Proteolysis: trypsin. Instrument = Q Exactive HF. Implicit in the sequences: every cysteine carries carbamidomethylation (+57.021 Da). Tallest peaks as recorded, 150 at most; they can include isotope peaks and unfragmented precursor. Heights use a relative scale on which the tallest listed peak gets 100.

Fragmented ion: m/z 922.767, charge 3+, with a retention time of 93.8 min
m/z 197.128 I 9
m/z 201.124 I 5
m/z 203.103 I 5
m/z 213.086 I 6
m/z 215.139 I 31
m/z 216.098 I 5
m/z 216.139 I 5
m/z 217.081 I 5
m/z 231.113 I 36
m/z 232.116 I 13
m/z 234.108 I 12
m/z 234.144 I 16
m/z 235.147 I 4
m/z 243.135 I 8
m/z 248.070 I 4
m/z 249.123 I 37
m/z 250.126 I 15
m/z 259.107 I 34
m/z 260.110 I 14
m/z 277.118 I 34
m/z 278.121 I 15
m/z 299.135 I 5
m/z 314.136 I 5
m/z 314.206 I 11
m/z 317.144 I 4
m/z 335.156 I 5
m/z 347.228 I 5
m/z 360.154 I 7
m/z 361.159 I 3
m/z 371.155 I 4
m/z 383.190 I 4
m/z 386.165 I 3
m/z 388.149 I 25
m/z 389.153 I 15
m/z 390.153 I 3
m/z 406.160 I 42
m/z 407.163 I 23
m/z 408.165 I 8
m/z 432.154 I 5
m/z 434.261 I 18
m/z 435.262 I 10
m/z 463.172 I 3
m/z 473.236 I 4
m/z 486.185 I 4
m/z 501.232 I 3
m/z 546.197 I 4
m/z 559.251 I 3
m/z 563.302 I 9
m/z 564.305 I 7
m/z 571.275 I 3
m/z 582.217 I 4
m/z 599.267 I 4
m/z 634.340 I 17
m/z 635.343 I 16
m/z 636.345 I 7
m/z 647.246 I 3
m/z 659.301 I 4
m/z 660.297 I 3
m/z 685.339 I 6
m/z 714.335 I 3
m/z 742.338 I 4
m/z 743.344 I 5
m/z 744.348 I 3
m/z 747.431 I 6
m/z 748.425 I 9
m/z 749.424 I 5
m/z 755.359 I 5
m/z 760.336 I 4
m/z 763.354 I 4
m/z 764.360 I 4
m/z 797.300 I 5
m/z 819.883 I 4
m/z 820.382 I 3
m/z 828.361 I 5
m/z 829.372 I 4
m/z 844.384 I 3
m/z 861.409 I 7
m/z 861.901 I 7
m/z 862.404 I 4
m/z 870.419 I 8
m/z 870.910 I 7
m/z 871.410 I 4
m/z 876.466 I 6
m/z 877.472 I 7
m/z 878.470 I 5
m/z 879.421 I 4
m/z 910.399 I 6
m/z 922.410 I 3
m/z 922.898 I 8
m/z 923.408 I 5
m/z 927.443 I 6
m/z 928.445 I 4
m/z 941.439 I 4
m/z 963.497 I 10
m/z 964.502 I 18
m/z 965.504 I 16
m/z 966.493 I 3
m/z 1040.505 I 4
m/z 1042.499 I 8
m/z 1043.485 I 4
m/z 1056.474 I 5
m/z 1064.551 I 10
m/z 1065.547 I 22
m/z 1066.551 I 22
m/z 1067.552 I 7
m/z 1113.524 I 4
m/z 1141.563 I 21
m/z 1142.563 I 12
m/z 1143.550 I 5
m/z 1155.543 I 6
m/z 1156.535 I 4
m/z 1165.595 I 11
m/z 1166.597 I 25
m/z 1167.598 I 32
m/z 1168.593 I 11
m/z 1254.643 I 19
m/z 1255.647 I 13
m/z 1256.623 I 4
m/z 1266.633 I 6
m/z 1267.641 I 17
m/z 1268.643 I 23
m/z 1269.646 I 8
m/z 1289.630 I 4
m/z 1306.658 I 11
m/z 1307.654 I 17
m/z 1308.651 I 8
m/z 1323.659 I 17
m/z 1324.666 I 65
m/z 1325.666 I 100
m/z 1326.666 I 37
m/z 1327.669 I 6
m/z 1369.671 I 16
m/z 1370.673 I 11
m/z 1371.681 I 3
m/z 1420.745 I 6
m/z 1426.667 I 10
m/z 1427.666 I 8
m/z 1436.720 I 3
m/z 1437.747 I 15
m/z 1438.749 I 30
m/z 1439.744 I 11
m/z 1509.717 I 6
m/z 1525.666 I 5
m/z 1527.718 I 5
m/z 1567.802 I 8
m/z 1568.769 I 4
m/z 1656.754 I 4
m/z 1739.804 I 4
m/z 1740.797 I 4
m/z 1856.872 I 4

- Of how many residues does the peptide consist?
  Its length is 26 residues.

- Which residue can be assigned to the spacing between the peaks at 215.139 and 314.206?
  The separation is 99.067, consistent with valine (V) at residue mass 99.068.

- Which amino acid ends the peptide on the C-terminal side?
  N, that is, asparagine.

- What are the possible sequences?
  TIVFNTNHDVLDGTETVISGASCTTN
Certainty: confident
Other contenders: n/a

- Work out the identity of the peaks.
  y(2)	234.108
y(3)	335.156
y(5)	582.217
y(8)	797.300
y(9)	910.399
b(2)	215.139
b(3)	314.206
b(9)	1042.499
b(10)	1141.563
b(11)	1254.643
b(12)	1369.671
b(12)++	685.339
b(16)++	879.421
y(2)-H2O	216.098
y(2)-NH3	217.081
y(3)-H2O	317.144
b(2)-H2O	197.128
b(14)-H2O	1509.717
b(14)-H2O++	755.359
b(15)-H2O++	819.883
b(16)-H2O	1739.804
b(16)-H2O++	870.419
b(16)-NH3++	870.910
b(15)-H2O++ iso1	820.382
b(16)-NH3++ iso1	871.410
b(10) iso1	1142.563
b(11) iso1	1255.647
b(12) iso1	1370.673
b(12) iso2	1371.681
b(16)-H2O iso1	1740.797

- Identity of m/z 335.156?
  The ion y(3) gives the peak at m/z 335.156; it corresponds to the last 3 residues (TTN), charge 1+.

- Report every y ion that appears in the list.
  y2, y3, y5, y8 and y9.

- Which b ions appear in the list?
  b2, b3, b9, b10, b11, b12 and b16.

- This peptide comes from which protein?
  Glyceraldehyde-3-phosphate dehydrogenase (gapC, Q8DVV3), residues 131 to 156.